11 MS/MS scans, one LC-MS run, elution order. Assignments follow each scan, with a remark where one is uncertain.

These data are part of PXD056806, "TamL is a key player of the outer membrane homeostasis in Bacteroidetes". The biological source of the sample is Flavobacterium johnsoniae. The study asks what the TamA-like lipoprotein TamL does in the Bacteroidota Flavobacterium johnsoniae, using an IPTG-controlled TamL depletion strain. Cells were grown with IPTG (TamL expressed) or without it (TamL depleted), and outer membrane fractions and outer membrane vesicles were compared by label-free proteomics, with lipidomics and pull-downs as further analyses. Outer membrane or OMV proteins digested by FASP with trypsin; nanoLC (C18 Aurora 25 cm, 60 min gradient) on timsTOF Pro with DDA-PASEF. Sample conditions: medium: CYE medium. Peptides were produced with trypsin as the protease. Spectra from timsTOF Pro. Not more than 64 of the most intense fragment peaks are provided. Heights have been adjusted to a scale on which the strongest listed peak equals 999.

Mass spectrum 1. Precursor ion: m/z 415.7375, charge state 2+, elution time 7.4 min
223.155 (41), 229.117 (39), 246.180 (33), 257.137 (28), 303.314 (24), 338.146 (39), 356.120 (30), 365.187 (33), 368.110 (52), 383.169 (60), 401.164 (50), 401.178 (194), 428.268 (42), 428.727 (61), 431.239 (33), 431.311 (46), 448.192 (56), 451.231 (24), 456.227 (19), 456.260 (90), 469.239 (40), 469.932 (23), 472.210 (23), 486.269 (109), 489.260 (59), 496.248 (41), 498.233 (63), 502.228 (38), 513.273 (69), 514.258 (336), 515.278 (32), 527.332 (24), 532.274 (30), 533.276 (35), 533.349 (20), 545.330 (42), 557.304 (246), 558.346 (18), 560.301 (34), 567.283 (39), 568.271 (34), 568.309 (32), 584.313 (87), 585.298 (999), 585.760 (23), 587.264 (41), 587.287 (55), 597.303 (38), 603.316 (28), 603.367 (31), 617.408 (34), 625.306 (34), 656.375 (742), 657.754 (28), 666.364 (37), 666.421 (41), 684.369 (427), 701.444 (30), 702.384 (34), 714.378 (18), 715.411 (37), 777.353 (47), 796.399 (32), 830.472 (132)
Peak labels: 246.180 y2, 545.330 y5, 401.178 b3, 514.258 b4, 585.298 b5, 684.369 b6, 383.169 b3-H2O, 496.248 b4-H2O, 567.283 b5-H2O, 568.271 b5-NH3, 666.364 b6-H2O, 486.269 a4, 557.304 a5, 656.375 a6, 830.472 p, 229.117 internal DL, 456.260 internal RDLA
Proposed sequence: ERDLAVK
Confidence: 90%
PTMs: none
Intensity explained: 67%
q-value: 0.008

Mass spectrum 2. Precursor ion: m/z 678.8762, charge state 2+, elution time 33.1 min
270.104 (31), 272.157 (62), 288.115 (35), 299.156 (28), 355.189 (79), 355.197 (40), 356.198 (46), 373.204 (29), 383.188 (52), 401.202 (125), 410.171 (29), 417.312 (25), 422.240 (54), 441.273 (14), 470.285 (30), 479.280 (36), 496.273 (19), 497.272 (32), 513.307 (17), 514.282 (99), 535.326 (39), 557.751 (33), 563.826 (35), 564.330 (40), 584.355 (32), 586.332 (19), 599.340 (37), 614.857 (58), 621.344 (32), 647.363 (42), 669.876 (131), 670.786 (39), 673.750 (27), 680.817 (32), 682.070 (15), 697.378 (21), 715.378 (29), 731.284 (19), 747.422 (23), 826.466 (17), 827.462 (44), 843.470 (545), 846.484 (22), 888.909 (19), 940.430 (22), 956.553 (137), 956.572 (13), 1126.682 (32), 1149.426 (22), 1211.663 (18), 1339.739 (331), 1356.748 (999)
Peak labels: nothing assigned
Proposed sequence: not identified

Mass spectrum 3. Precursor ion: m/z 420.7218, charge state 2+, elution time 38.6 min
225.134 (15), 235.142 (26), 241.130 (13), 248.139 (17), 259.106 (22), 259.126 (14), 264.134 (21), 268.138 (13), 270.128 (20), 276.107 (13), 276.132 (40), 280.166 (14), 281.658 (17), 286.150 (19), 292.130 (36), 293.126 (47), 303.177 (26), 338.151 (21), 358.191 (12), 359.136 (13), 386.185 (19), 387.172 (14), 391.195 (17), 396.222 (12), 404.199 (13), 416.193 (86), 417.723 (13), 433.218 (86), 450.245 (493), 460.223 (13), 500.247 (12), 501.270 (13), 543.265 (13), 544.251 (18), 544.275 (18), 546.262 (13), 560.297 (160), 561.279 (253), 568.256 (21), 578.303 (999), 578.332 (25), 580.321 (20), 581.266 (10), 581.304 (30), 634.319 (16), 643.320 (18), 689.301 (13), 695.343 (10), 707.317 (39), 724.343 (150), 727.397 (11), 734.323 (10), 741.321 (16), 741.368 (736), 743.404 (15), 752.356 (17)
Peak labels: nothing assigned
Proposed sequence: no reliable match

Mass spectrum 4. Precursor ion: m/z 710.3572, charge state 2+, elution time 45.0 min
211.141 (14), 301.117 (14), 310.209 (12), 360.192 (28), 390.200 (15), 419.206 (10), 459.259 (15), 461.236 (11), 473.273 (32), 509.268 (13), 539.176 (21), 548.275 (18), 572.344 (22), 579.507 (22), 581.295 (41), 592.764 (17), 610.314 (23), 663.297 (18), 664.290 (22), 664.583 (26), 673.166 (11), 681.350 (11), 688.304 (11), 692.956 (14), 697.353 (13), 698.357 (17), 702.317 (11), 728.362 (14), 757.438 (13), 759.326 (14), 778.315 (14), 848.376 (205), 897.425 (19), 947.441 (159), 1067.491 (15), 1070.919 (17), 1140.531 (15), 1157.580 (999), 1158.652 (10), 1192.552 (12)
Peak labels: nothing assigned
Proposed sequence: no peptide assigned

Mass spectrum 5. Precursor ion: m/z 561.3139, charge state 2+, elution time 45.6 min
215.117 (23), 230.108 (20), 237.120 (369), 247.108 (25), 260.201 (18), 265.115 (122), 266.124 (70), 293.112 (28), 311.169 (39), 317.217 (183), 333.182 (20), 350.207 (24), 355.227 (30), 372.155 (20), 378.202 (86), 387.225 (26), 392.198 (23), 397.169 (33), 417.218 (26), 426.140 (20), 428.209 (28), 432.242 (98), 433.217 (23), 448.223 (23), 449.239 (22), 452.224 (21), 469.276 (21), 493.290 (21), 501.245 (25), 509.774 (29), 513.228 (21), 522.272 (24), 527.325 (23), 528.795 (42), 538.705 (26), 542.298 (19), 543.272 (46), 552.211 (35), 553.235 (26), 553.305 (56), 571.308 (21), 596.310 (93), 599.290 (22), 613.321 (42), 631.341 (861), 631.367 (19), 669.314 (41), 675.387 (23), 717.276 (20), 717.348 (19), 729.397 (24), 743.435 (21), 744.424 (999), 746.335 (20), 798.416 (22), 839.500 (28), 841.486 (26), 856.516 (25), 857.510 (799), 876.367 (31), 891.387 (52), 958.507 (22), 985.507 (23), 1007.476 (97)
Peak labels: nothing assigned
Proposed sequence: no confident match

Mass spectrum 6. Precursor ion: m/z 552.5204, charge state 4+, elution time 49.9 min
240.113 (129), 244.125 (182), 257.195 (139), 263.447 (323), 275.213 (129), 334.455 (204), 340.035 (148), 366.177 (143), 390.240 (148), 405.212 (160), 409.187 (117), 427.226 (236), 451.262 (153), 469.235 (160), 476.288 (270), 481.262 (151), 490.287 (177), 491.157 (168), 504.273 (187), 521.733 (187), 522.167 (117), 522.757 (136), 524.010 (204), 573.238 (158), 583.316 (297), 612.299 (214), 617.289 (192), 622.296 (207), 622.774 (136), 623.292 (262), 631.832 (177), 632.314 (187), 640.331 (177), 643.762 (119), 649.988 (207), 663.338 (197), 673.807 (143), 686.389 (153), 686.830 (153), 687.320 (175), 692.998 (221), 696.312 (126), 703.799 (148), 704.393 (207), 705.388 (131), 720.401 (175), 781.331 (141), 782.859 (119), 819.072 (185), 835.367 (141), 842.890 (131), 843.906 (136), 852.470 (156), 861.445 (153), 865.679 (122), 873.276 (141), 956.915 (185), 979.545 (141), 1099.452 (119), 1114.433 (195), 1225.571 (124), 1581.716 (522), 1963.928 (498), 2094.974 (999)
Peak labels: nothing assigned
Proposed sequence: no confident match

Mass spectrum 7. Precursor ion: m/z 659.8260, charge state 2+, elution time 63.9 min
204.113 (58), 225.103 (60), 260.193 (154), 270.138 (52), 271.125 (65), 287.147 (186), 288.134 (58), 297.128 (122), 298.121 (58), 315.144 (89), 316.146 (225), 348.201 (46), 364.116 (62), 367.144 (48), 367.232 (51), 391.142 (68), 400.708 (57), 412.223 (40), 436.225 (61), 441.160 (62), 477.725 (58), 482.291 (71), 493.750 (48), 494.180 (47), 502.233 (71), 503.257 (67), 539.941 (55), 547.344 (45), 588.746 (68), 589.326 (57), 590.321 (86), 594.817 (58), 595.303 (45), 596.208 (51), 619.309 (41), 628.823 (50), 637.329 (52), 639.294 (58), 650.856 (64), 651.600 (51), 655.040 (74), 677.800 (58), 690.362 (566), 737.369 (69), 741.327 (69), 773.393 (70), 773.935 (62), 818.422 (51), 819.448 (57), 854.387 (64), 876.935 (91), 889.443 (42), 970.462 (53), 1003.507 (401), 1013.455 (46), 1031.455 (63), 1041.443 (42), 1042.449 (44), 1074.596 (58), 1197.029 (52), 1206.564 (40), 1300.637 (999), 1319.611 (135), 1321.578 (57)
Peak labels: nothing assigned
Proposed sequence: unidentified

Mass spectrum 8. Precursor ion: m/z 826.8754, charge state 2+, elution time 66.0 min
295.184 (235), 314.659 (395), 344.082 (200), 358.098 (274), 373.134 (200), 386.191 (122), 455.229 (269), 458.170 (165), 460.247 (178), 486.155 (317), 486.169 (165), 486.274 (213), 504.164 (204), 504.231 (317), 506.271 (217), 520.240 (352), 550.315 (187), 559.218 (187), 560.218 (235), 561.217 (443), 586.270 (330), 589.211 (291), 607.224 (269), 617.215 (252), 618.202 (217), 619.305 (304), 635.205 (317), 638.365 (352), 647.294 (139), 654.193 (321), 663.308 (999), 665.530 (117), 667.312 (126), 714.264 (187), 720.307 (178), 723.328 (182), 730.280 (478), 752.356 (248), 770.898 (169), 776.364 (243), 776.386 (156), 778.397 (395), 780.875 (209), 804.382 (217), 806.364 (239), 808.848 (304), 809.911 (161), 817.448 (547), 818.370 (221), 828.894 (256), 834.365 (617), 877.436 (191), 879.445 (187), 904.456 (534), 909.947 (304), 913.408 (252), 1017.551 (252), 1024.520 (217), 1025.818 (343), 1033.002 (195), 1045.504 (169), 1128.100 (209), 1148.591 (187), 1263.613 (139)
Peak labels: nothing assigned
Proposed sequence: none found

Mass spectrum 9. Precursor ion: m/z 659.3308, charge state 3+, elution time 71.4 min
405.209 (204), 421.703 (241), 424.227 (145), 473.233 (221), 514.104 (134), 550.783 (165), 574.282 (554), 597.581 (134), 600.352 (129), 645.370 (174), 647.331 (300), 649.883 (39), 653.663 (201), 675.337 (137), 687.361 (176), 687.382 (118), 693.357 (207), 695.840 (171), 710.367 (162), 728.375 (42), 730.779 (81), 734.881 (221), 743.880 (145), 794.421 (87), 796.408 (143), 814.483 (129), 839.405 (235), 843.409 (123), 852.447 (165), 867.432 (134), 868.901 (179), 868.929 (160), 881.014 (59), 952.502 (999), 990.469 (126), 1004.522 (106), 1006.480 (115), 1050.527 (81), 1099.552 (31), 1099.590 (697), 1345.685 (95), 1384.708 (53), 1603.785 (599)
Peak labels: 473.233 y4, 574.282 y5, 687.361 y6, 1006.480 y9, 867.432 y15^2, 728.375 b6, 421.703 y8-NH3^2, 710.367 b6-H2O, 839.405 b7-H2O, 952.502 b8-H2O, 1099.552 b9-H2O, 550.783 b9-NH3^2, 1384.708 b12-H2O, 743.880 b13-NH3^2, 653.663 p-NH3^3
Proposed sequence: EIEDKIEIFGDLTPNDK
Confidence: 90%
PTMs: none
Intensity explained: 41%
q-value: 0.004
Organism: Flavobacterium johnsoniae

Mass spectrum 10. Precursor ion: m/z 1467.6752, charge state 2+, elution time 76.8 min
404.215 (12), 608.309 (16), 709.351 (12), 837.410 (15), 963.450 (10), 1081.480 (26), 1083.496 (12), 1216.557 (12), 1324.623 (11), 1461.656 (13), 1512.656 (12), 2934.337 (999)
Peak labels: 404.215 y3, 608.309 y5, 709.351 y6, 837.410 y7, 1081.480 y9, 1512.656 b13, 1216.557 b11-H2O, 2934.337 p
Proposed sequence: IAYEDLEQGQSFMVEIDEQTGFQEK
Confidence: 90%
PTMs: none
Intensity explained: 96%
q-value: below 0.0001
Organism: Flavobacterium johnsoniae

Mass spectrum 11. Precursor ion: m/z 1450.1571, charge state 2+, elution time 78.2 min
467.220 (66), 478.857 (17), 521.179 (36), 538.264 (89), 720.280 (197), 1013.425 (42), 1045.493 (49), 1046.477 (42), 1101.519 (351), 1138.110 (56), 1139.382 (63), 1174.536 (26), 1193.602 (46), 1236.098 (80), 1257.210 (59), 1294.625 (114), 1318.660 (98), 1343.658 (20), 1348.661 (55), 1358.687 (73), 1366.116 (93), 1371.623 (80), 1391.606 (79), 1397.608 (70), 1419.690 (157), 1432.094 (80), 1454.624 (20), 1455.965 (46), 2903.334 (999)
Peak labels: 467.220 y3, 538.264 y4, 1101.519 y9, 720.280 b6
Proposed sequence: AQM[Oxidation]NC[Carbamidomethyl]VPGMVTEFAFVPTYTTAEYR
Confidence: 60%
Runners-up: something else (40%)